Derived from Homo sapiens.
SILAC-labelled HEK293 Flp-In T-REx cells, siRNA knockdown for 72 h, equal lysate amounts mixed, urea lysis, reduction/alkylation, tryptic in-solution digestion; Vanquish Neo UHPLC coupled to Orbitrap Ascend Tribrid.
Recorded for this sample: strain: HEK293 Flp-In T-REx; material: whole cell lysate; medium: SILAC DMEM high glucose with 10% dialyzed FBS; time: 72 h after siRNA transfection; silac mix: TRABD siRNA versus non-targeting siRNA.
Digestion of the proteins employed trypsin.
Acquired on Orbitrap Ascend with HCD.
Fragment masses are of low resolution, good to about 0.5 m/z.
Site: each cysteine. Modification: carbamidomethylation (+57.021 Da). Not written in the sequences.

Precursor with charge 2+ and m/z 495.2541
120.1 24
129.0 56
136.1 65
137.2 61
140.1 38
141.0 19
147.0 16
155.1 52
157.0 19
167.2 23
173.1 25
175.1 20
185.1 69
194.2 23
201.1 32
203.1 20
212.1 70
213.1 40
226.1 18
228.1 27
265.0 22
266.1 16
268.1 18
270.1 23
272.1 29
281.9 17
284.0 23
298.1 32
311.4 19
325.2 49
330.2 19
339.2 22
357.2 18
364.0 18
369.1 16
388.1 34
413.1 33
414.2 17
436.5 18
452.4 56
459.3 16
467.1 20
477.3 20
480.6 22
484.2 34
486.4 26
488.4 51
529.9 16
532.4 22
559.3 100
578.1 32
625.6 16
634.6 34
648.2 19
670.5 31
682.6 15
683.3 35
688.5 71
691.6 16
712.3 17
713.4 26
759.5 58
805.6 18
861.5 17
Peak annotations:
mz,ion
155.1,y1
212.1,y2
325.2,y3
488.4,y4
559.3,y5
688.5,y6
759.5,y7
194.2,y2-H2O
284.0,b3-H2O
484.2,b5-H2O
203.1,a2
486.4,p-H2O^2+
136.1,imm(Y)
Candidate: ETAEAYLGK[Label:13C(6)15N(2)]
Confidence: almost certain, 99%
Mods: a heavy SILAC label on K9; Chemical formula: C37[13C]6H68N8[15N]2O16; Monoisotopic mass: 988.4957 Da; Error: -2.0 ppm; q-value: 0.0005; Species: Homo sapiens; Neutral mass: 988.494 Da; Stretches of unproven order: E1-T2